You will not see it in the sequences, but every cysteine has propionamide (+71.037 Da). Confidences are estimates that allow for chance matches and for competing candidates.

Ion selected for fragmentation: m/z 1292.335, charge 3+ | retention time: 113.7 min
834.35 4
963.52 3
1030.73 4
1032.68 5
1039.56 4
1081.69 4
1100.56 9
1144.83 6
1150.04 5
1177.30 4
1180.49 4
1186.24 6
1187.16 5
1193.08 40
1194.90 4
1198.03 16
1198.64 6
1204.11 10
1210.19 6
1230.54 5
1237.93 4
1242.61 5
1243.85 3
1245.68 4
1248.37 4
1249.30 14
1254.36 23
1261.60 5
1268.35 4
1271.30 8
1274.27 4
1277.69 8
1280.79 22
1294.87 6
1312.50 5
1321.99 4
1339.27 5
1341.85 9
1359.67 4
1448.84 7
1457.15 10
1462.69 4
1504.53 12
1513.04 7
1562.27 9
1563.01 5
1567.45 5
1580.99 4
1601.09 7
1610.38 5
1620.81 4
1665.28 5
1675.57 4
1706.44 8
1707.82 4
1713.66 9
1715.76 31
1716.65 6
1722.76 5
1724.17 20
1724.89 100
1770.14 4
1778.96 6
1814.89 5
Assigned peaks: 963.52 -> y9; 1100.56 -> y10; 1032.68 -> y20²⁺; 1198.03 -> y23²⁺; 1341.85 -> y26²⁺; 1448.84 -> y28²⁺; 1562.27 -> y30²⁺; 1724.17 -> y33²⁺; 1193.08 -> y34³⁺; 1254.36 -> y36³⁺; 1081.69 -> b21²⁺; 1457.15 -> b28²⁺; 1778.96 -> b34²⁺; 1204.11 -> b23²⁺ or b35-H2O³⁺; 1713.66 -> y16 or b33-H2O²⁺; 1715.76 -> y33-H2O²⁺ or y33-NH3²⁺
Suggested sequence: DALKPNLVQTLEGTPSFVHGGPFANIAHGCNSVIATK
How sure: very strong
Molecular formula: C172H272N48O52S
Theoretical neutral mass: 3873.9836 Da
Matched intensity: 37%
Bonds covered: 12 of 36
From protein: Formate--tetrahydrofolate ligase (fhs, A0A4P9C900)
Location: 251-287
Organism: Eubacterium maltosivorans
Residues whose order the peaks leave open: A2-L3, P5-L7, V8-Q9, T10-L11, E12-T14, P15-F17, V18-G21, P22-A27, G29-I34, A35-K37

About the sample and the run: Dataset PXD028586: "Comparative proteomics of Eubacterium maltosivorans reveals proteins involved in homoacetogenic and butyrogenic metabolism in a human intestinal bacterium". Organism: Eubacterium maltosivorans. Sample conditions: material: cells; time: late exponential phase. Proteolysis: trypsin. Recorded with CID fragmentation (instrument: LTQ Orbitrap). The fragment scans are low resolution (about ±0.5 m/z).